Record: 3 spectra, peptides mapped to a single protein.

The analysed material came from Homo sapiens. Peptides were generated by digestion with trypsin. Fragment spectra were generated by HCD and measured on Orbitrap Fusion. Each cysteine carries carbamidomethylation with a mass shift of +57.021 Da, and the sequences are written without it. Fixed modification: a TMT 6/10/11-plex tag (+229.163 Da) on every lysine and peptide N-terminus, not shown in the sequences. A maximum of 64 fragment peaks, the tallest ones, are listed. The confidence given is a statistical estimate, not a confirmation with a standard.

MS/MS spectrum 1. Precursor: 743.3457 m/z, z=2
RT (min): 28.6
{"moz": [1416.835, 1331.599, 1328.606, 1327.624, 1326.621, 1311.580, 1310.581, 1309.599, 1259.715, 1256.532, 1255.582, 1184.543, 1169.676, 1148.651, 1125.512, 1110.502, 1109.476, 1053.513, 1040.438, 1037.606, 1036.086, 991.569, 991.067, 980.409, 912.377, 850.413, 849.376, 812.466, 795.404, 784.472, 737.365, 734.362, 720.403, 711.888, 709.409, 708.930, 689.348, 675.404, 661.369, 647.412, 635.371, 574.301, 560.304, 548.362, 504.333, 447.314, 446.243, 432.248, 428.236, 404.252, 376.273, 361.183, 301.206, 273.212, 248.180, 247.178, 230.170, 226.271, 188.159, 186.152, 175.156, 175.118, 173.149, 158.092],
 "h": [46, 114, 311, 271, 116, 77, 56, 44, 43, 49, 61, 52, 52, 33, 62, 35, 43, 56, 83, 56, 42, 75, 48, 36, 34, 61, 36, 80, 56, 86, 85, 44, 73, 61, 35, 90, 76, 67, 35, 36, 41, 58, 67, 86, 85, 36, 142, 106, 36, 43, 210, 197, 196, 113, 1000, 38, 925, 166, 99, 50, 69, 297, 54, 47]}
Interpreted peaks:
230.17: whole tag
175.12: y1
361.18: y3
446.24: b2
737.37: b4
1040.44: y8
1311.58: b9
1125.51: b7
574.30: b3
158.09: y1-NH3
428.24: b2-H2O
912.38: y7
Proposed peptides:
1. TDQYLCDADR [near certain, 99%]

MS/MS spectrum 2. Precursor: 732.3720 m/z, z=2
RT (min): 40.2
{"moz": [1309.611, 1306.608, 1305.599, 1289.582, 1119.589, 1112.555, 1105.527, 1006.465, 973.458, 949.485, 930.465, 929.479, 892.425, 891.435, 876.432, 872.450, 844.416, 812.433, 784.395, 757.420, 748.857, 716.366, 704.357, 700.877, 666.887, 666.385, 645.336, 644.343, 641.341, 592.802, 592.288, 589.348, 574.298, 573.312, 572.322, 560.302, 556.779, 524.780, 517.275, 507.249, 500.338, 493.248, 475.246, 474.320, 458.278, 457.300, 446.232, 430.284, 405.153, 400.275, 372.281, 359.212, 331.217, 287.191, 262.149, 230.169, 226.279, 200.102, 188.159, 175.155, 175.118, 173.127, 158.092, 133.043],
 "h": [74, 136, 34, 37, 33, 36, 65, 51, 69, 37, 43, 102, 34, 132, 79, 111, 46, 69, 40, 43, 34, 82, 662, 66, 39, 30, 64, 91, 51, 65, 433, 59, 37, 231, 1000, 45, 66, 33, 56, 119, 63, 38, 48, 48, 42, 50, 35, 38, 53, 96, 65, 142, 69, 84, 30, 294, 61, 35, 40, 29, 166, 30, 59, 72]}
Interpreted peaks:
592.29: y5
230.17: whole tag
573.31: b3
175.12: y1
359.21: b1
891.44: y8
872.45: b6
929.48: b7
644.34: b4
133.04: Imm-C(cam)
331.22: a1
1105.53: y10
158.09: y1-NH3
405.15: y3-NH3
1006.47: y9
757.42: b5
458.28: b2
430.28: a2
262.15: y2
Proposed peptides:
1. EVDALDGLCSR [near certain, 99%]

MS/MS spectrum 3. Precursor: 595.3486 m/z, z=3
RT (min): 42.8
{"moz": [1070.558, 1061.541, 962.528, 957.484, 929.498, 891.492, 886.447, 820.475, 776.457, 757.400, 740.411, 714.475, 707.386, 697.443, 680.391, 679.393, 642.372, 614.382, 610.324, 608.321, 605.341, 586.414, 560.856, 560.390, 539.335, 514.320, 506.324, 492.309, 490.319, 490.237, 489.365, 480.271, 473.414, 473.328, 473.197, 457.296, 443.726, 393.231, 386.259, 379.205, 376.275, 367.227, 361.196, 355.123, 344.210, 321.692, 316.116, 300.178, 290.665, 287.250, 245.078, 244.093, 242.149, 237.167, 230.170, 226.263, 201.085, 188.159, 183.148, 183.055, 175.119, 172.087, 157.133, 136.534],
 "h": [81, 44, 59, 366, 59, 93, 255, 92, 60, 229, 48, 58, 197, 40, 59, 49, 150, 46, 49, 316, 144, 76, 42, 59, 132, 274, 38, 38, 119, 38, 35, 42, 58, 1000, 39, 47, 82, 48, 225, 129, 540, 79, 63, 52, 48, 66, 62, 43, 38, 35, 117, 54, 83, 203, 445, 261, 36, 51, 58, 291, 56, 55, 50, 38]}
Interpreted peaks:
473.33: y2
376.28: y1
230.17: whole tag
957.48: b7
514.32: b3
886.45: b6
757.40: b5
386.26: b2
237.17: y2++
642.37: b4
245.08: internal DE
242.15: internal LQ
1070.56: b8
586.41: y3
316.12: internal DEA
714.48: y4
244.09: internal QD
740.41: y11-H2O++
614.38: a4
697.44: y4-NH3
201.09: internal EA
Proposed peptides:
1. GVQQDEALQLPK [near certain, 99%]

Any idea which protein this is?
5-taurinomethyluridine-[tRNA] synthase subunit MTO1, mitochondrial (MTO1, Q9Y2Z2).

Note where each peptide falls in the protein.
EVDALDGLCSR (92-102), GVQQDEALQLPK (626-637), TDQYLCDADR (702-711).

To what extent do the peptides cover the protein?
Of 717 residues, they cover 33 (5%).